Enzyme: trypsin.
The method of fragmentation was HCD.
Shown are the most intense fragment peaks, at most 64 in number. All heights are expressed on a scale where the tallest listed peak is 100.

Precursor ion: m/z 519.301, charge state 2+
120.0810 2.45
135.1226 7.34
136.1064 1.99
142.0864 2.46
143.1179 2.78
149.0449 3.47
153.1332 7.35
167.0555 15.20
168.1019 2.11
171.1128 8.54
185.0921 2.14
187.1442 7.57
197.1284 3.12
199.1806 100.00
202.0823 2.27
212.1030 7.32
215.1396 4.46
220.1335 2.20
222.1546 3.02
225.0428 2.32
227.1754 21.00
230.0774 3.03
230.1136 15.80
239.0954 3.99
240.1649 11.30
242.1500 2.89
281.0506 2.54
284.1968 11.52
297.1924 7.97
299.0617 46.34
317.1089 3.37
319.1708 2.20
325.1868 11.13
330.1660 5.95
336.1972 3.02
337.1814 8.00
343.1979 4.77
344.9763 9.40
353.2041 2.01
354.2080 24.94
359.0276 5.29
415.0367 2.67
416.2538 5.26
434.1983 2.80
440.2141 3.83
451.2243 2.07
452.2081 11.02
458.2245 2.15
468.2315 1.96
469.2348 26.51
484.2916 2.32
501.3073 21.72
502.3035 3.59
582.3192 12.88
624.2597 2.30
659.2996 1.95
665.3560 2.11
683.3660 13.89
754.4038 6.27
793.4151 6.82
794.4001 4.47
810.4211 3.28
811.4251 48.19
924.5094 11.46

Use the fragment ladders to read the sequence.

For the precursor at m/z 519.301 in charge state 2+, the neutral mass is 1036.587 Da.

From a start of water plus a proton (19.018), the y ions read from the C-terminal end:
y1 153.1332: +134.1154 = K(+6.02)
y2 240.1649: +87.0317 = S
y3 354.2080: +114.0431 = N
y4 469.2348: +115.0268 = D
y5 582.3192: +113.0844 = L/I
y6 683.3660: +101.0468 = T
y7 754.4038: +71.0378 = A
y8 811.4251: +57.0213 = G
y9 924.5094: +113.0843 = L/I
Subtract the last y ion from the whole peptide (MH+): 113.09 = L/I

b series read N-terminus first; origin at a proton (1.007):
b2 227.1754: +226.1681 = maybe L/I + L/I
b3 284.1968: +57.0214 = G

The matching peptide is ILGATIDNSK[Label:13C(6)]; 1036.586 Da is its calculated mass. Note that the steps do not separate L from I.

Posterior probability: 0.99
Assignments:
153.1332  y1
240.1649  y2
354.2080  y3
469.2348  y4
582.3192  y5
683.3660  y6
754.4038  y7
811.4251  y8
924.5094  y9
227.1754  b2
284.1968  b3
135.1226  y1-18
136.1064  y1-17
222.1546  y2-18
336.1972  y3-18
337.1814  y3-17
451.2243  y4-18
452.2081  y4-17
665.3560  y6-18
793.4151  y8-18
794.4001  y8-17
199.1806  a2
143.1179  internal LG-28
171.1128  internal LG
187.1442  internal TI-28
197.1284  internal TI-18
202.0823  internal NS
212.1030  internal GAT-18
215.1396  internal TI
230.0774  internal DN
230.1136  internal GAT
242.1500  internal LGA
317.1089  internal DNS
330.1660  internal TID
343.1979  internal LGAT